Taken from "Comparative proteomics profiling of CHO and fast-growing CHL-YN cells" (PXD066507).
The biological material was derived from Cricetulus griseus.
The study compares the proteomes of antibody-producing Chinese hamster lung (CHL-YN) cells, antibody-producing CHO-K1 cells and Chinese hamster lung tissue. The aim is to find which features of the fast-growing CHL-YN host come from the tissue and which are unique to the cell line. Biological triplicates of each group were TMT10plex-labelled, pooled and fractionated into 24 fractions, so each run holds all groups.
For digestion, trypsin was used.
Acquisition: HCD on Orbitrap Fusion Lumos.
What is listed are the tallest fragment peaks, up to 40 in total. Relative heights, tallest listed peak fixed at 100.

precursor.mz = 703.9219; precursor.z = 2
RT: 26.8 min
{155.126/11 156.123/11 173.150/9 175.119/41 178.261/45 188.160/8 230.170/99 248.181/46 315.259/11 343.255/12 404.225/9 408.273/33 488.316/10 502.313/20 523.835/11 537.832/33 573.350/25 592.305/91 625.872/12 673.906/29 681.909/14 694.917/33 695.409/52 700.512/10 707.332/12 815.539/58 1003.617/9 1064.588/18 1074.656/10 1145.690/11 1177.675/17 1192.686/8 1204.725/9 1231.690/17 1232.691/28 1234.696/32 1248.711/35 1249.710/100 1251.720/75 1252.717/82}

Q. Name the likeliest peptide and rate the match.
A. (+229.16)-IK(+229.16)DSTAASR
Conf.: 99%
Other candidates: n/a

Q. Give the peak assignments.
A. 175.119 = y1 | 230.170 = cleaved tag | 315.259 = a1 | 343.255 = b1 | 404.225 = y4 | 502.313 = b5++ | 537.832 = b6++ | 573.350 = b7++ | 592.305 = y6 | 694.917 = prec-H2O++ | 695.409 = prec-NH3++ | 700.512 = b2 | 707.332 = y7 | 815.539 = b3 | 1003.617 = b5 | 1064.588 = y8 | 1074.656 = b6 | 1145.690 = b7